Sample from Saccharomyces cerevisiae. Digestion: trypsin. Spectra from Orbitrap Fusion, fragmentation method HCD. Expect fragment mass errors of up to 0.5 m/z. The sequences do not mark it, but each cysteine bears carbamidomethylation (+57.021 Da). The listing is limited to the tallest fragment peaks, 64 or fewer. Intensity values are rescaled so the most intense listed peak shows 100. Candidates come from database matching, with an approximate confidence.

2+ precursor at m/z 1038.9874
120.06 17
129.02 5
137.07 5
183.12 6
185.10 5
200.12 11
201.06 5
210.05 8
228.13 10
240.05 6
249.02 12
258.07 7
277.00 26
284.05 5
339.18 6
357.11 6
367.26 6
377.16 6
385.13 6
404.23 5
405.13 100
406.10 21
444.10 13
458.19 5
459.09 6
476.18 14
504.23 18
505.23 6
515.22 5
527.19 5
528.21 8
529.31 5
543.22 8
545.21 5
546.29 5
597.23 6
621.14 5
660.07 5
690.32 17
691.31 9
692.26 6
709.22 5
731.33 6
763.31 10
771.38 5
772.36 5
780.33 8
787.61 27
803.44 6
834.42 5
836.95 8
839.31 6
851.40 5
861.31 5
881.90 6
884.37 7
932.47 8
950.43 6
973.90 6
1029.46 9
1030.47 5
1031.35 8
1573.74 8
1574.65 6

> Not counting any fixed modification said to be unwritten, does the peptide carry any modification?
Yes, the peptide carries a heavy SILAC label on K17.

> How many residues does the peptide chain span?
It contains 17 residues.

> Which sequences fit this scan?
FEQVPDSLDDQIFVCEK(+8) - very strong, 99%

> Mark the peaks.
- y2, 284.05
- y3, 444.10
- y4, 543.22
- y5, 690.32
- y13, 1573.74
- y13++, 787.61
- y14++, 836.95
- b2, 277.00
- b3, 405.13
- b4, 504.23
- b9, 1031.35
- y1-H2O, 137.07
- y8-NH3, 1029.46
- a2, 249.02
- a3, 377.16
- a4, 476.18
- b3 iso1, 406.10
- b4 iso1, 505.23
- y5 iso1, 691.31
- y8-NH3 iso1, 1030.47
- y13 iso1, 1574.65